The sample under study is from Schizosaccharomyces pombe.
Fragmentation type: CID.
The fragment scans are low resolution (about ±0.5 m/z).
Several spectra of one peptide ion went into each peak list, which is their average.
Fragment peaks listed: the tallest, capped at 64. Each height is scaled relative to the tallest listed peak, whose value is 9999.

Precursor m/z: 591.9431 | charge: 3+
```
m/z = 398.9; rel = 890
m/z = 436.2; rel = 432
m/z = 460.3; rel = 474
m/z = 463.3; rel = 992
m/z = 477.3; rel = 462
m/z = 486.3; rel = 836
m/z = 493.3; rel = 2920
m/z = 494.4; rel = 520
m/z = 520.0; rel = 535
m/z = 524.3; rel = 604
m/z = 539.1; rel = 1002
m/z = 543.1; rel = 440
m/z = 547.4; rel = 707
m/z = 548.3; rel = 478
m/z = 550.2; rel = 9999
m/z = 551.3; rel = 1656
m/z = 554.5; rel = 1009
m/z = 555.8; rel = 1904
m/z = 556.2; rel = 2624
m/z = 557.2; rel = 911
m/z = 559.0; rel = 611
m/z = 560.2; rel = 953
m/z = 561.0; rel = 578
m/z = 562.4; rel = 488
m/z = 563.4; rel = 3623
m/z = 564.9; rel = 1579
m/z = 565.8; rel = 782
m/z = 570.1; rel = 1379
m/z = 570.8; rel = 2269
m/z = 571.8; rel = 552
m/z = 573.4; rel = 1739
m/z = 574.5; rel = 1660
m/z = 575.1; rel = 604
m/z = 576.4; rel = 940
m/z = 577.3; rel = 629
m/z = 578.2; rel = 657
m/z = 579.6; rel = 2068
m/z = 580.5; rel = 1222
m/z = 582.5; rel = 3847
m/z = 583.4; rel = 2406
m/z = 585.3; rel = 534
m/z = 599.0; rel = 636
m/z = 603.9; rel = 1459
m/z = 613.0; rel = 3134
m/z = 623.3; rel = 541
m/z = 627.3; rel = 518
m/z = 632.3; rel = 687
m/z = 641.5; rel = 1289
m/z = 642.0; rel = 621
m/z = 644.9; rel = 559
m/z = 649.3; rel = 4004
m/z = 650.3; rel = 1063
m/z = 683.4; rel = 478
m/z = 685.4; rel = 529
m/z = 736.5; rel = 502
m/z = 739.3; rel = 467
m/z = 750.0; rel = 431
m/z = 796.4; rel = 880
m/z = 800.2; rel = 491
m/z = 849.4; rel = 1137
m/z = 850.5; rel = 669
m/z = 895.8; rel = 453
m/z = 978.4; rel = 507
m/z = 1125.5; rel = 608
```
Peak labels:
y3 436.2
y4 493.3
y5 550.2
y7 796.4
y7^2 398.9
y8^2 463.3
y11^2 644.9
b4 486.3
b7 849.4
b8 978.4
b10^2 613.0
b11^2 641.5
b10-18^2 603.9
y10^2 or b9^2 563.4
y6 or b5 649.3
y4 M+1 494.4
y5 M+1 551.3
b7 M+1 850.5
First choice: KEDLYSIEM(ox)VGGC(cam)TR (confidence 0.99)
Formula: C73H120N20O27S2; Calculated mass: 1772.8073 Da; Intensity explained: 44%; Bond coverage: 6 of 14; From protein: Heat shock protein homolog pss1 (pss1, O59838); Organism: Schizosaccharomyces pombe